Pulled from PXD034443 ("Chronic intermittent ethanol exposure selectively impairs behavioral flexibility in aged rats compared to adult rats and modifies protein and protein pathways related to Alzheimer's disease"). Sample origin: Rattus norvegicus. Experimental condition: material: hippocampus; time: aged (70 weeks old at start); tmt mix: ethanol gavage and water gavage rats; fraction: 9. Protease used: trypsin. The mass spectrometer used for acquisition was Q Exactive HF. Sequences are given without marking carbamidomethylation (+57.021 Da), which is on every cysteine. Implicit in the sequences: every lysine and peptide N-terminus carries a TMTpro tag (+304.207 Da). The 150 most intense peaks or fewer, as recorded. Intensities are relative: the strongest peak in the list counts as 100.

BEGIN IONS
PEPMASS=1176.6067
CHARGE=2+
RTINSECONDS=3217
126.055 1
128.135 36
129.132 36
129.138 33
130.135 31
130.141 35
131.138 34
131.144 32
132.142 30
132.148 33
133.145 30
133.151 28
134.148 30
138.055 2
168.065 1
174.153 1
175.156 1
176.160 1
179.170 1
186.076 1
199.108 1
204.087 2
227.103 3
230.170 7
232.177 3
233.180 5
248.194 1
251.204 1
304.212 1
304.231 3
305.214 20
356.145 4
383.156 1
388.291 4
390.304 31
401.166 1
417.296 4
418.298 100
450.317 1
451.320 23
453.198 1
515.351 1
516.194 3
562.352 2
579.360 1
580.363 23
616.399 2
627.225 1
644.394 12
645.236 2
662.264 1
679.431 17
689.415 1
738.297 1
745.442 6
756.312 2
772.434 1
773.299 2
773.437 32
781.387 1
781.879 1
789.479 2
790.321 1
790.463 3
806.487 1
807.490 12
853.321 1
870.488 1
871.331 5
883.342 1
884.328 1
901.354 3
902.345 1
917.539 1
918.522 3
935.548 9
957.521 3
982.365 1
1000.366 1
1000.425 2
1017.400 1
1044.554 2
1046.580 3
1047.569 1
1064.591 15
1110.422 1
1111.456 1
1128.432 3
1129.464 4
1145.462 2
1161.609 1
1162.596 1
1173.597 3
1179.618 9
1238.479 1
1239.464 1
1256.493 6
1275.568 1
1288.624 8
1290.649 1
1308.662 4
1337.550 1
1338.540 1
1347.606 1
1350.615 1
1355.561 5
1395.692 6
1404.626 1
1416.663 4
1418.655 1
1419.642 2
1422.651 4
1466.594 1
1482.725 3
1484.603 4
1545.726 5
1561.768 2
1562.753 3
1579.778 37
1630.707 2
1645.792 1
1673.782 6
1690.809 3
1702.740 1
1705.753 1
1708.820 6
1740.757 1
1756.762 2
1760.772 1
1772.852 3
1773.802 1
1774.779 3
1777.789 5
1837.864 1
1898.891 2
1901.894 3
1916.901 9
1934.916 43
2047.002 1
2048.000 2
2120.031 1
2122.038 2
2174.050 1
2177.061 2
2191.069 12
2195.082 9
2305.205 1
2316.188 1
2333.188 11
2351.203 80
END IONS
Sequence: LPEEPSSEDEQQVEK (confidence 99%)
Modifications: only the fixed ones
Elemental formula: C88[13C]14H164N20[15N]4O38
Theoretical neutral mass: 2351.1989 Da
Precursor mass error: -0.0 ppm
Protein match: Intersectin-1 (Itsn1, Q9WVE9)
Residues: 329-343
Residues the ladder does not order: none
Marked peaks: 128.135 [reporter] | 129.132 [reporter] | 129.138 [reporter] | 130.135 [reporter] | 130.141 [reporter] | 131.138 [reporter] | 131.144 [reporter] | 132.142 [reporter] | 132.148 [reporter] | 133.145 [reporter] | 133.151 [reporter] | 134.148 [reporter] | 199.108 [int(PE-CO)] | 227.103 [int(PE)] | 305.214 [tag ion] | 356.145 [int(PEE)] | 390.304 [a1] | 401.166 [int(EPSS)] | 418.298 [b1] | 451.320 [y1] | 453.198 [int(PEEP)] | 515.351 [b2] | 516.194 [int(PSSED)] | 562.352 [y2-H2O] | 580.363 [y2] | 616.399 [a3] | 644.394 [b3] | 645.236 [int(PSSEDE)] | 679.431 [y3] | 745.442 [a4] | 773.437 [b4] | 781.387 [y11-H2O²⁺] | 781.879 [y11-NH3²⁺] | 789.479 [y4-H2O] | 790.463 [y4-NH3] | 807.490 [y4] | 870.488 [b5] | 917.539 [y5-H2O] | 918.522 [y5-NH3] | 935.548 [y5] | 957.521 [b6] | 1044.554 [b7] | 1046.580 [y6-H2O] | 1047.569 [y6-NH3] | 1064.591 [y6] | 1161.609 [y7-H2O] | 1162.596 [y7-NH3] | 1173.597 [b8] | 1179.618 [y7] | 1288.624 [b9] | 1290.649 [y8-H2O] | 1308.662 [y8] | 1395.692 [y9] | 1482.725 [y10] | 1545.726 [b11] | 1561.768 [y11-H2O] | 1562.753 [y11-NH3] | 1579.778 [y11] | 1645.792 [a12] | 1673.782 [b12] | 1690.809 [y12-H2O] | 1708.820 [y12] | 1772.852 [b13] | 1837.864 [y13] | 1901.894 [b14] | 1916.901 [y14-H2O] | 1934.916 [y14]